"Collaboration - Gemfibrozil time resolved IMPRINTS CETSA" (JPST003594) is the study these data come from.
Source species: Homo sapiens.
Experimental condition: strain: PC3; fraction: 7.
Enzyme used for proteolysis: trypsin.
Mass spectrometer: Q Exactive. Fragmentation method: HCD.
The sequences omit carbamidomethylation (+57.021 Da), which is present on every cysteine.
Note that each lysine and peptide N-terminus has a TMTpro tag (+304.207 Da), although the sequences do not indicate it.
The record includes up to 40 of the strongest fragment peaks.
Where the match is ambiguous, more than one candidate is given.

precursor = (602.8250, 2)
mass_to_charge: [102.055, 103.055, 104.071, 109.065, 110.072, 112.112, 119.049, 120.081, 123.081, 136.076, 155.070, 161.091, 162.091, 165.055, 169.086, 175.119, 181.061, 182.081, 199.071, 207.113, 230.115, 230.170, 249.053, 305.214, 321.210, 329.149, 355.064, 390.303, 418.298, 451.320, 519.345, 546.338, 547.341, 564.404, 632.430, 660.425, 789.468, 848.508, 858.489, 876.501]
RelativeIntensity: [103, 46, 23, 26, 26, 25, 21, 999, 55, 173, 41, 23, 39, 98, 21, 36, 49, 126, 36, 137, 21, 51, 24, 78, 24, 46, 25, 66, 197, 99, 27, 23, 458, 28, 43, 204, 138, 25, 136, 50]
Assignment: IEIESFY - confident
PTMs: only the fixed ones; Molecular formula: C51[13C]7H86N8[15N]2O17; Calculated monoisotopic mass: 1203.6348 Da; Mass error: +0.5 ppm; Share of listed intensity explained: 74%; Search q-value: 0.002; Protein: Endoplasmic reticulum chaperone BiP (HSPA5, P11021); Position in protein: 307-313; Peptide ends: one end was not made by the enzyme; Residues the ladder does not order: none
Annotated peaks:
y1 182.08
y2 329.15
b1 418.30
b2 547.34
b3 660.43
b4 789.47
b5 876.50
b5-H2O 858.49
a1 390.30
a2 519.35
a3 632.43
a5 848.51
imm(E) 102.06
imm(F) 120.08
imm(Y) 136.08
whole tag 305.21